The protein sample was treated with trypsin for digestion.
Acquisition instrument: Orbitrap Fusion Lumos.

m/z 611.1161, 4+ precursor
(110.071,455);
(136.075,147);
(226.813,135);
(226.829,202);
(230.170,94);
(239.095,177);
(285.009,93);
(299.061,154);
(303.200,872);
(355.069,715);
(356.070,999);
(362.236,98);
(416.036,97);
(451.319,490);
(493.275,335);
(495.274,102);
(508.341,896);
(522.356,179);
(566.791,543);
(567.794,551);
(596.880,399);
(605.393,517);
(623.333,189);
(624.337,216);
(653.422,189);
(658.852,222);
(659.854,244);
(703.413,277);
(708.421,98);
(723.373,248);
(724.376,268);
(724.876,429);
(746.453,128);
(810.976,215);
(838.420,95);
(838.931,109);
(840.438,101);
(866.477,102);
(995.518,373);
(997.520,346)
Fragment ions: 451.319: y1 +K(tmtpro), 522.356: y2 +A, 708.421: y4 +DA, 596.880: b5++, 653.422: b6++ +L, 746.453: b8++ +GE, 810.976: b9++ +E
Interpretation: (tmtpro)-LEVNK(tmtpro)LGEELDAAK(tmtpro) (prob. 0.90)
PTMs: a TMTpro tag on the N-terminus, a TMTpro tag on K5 and a TMTpro tag on K14
Formula: C90[13C]21H188N20[15N]6O33
Calculated mass: 2440.4359 Da
Bond coverage: 7 of 13
Residues the ladder does not order: L1-K5, G7-E8, D11-A12